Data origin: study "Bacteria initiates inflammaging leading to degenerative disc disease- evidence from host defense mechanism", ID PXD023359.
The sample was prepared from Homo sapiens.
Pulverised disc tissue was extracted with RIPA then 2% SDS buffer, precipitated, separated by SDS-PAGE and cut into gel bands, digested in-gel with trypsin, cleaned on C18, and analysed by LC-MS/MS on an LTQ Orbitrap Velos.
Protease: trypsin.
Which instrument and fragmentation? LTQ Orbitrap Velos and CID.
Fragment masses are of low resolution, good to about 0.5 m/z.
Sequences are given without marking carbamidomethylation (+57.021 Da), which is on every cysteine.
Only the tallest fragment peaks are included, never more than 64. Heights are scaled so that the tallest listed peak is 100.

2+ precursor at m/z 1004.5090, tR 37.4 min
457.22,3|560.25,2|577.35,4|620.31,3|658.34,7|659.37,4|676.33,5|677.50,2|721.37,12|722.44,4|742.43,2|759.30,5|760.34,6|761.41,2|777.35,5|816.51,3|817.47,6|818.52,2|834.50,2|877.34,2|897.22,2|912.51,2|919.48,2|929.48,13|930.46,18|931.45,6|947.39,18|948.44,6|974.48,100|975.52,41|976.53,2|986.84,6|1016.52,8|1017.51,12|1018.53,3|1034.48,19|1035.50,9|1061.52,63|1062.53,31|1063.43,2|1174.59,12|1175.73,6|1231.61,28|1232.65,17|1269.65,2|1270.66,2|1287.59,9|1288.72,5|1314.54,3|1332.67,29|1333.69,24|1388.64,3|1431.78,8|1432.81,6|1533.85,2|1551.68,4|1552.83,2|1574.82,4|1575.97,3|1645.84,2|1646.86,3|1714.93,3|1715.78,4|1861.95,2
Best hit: NTFAE[Methyl]VTGLSPGVTYYFK, 0.90
Theoretical neutral mass: 2006.9989 Da
Bond coverage: 14 of 17
Source protein: Fibronectin (FN1, P02751)
Protein positions: 959-976
Taxon: Homo sapiens
Measured neutral mass: 2007.003 Da
Fragment ions:
457.22,3 [y3]|560.25,2 [b5-NH3]|577.35,4 [b5]|620.31,3 [y4]|658.34,7 [b6-H2O]|659.37,4 [n/a]|676.33,5 [b6]|677.50,2 [b6 13C]|721.37,12 [y5]|722.44,4 [y5 13C]|742.43,2 [n/a]|759.30,5 [b7-H2O]|760.34,6 [b7-NH3]|761.41,2 [b7-NH3 13C]|777.35,5 [b7]|816.51,3 [b8-H2O]|817.47,6 [b8-NH3]|818.52,2 [b8-NH3 13C]|834.50,2 [b8]|877.34,2 [y7]|897.22,2 [n/a]|912.51,2 [n/a]|919.48,2 [a9]|929.48,13 [b9-H2O]|930.46,18 [b9-NH3]|931.45,6 [b9-NH3 13C]|947.39,18 [b9]|948.44,6 [b9 13C]|974.48,100 [y8]|975.52,41 [y8 13C]|976.53,2 [n/a]|986.84,6 [n/a]|1016.52,8 [b10-H2O]|1017.51,12 [b10-NH3]|1018.53,3 [b10-NH3 13C]|1034.48,19 [b10]|1035.50,9 [b10 13C]|1061.52,63 [y9]|1062.53,31 [y9 13C]|1063.43,2 [n/a]|1174.59,12 [y10]|1175.73,6 [y10 13C]|1231.61,28 [y11]|1232.65,17 [y11 13C]|1269.65,2 [b13-H2O]|1270.66,2 [n/a]|1287.59,9 [b13]|1288.72,5 [b13 13C]|1314.54,3 [n/a]|1332.67,29 [y12]|1333.69,24 [y12 13C]|1388.64,3 [b14]|1431.78,8 [y13]|1432.81,6 [y13 13C]|1533.85,2 [b15-H2O]|1551.68,4 [b15]|1552.83,2 [b15 13C]|1574.82,4 [y14]|1575.97,3 [y14 13C]|1645.84,2 [y15]|1646.86,3 [y15 13C]|1714.93,3 [b16]|1715.78,4 [b16 13C]|1861.95,2 [b17]